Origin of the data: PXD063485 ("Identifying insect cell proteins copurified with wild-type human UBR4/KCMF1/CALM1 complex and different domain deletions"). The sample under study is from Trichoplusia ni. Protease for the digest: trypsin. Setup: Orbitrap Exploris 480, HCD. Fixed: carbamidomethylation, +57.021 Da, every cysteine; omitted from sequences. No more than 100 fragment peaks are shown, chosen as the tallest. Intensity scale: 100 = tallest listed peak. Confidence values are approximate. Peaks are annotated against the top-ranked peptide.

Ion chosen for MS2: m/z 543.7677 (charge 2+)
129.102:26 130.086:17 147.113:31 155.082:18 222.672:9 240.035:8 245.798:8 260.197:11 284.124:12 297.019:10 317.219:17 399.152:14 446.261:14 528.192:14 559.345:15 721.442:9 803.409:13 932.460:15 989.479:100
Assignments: 129.102 = y1-H2O, 130.086 = y1-NH3, 147.113 = y1, 155.082 = b2, 260.197 = y2, 284.124 = b3, 317.219 = y3, 399.152 = b4, 446.261 = y4, 528.192 = b5, 559.345 = y5, 803.409 = y7, 932.460 = y8, 989.479 = y9
Possible peptides:
1. PGEDEIEGLK [confident, 99%]
Modified residues: none
Chemical formula: C46H75N11O19
Calculated monoisotopic mass: 1085.5241 Da
Mass error: -3.0 ppm
Intensity explained: 88%
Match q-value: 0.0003
Protein: Cleavage and polyadenylation specificity factor subunit 5 (LOC113508922, A0A7E5X3X5)
Position in protein: 113-122
Organism: Trichoplusia ni
Measured neutral mass: 1085.521 Da
Specificity: one end was not made by the enzyme
Stretches of unproven order: none